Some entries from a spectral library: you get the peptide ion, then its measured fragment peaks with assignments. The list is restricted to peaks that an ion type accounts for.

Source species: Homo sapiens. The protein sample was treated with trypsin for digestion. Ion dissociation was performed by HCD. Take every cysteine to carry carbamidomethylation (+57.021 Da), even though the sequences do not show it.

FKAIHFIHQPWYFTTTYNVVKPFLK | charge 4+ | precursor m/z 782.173
110.071: 16 (immonium H)
120.081: 25 (immonium F)
129.102: 68 (y1-H2O)
130.086: 10 (y1-NH3)
136.075: 35 (immonium Y)
147.112: 11 (y1)
217.133: 9 (internal PF-CO)
245.128: 22 (internal PF)
256.144: 20 (internal PW-CO)
260.196: 13 (y2)
266.124: 14 (internal HQ)
276.170: 16 (b2)
278.113: 11 (internal YN)
284.139: 38 (internal PW)
322.187: 10 (internal AIH)
347.208: 10 (b3)
358.212: 17 (internal PFL)
398.218: 12 (internal IHF)
447.202: 16 (internal PWY)
469.257: 9 (b11 3+)
486.307: 24 (y4-H2O)
504.317: 100 (y4)
561.812: 11 (b9 2+)
597.351: 9 (b5)
632.414: 24 (y5)
731.481: 41 (y6)
784.907: 10 (b12 2+)
785.412: 12 (b12 2+ iso1)
830.547: 13 (y7)
857.499: 11 (b7)
944.591: 28 (y8)
994.557: 17 (b8)
1002.528: 9 (y16 2+)
1107.654: 14 (y9)
1122.619: 21 (b9)
Confidence: almost certain, 99%